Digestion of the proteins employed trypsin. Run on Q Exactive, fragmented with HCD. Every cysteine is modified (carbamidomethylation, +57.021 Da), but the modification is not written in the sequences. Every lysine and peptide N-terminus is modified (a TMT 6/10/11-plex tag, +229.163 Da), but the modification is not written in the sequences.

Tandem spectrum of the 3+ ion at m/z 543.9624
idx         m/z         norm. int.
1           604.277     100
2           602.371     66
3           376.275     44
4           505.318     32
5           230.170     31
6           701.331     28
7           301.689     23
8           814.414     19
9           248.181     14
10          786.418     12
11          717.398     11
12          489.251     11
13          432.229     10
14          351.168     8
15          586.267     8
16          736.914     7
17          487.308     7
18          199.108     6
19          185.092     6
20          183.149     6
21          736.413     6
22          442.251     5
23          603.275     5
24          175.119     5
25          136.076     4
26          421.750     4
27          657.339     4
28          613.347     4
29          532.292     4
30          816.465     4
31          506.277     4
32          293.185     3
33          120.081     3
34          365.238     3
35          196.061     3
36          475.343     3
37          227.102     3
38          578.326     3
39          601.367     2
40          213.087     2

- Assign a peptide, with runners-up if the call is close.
  SDGDPIVDPEK (0.99)

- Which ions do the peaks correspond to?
  376.275 -> y1, 505.318 -> y2, 602.371 -> y3, 301.689 -> y3(2+), 717.398 -> y4, 816.465 -> y5, 657.339 -> y10(2+), 432.229 -> b2, 489.251 -> b3, 604.277 -> b4, 701.331 -> b5, 814.414 -> b6, 487.308 -> y2-H2O, 586.267 -> b4-H2O, 786.418 -> a6, 185.092 -> int. DP-CO, 199.108 -> int. PE-CO, 213.087 -> int. DP, 227.102 -> int. PE, 230.170 -> tag ion

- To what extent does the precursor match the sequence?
  The calculated m/z comes out at 543.9627, for an error of -0.6 ppm.

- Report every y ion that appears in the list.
  y1, y2, y3, y4, y5 and y10.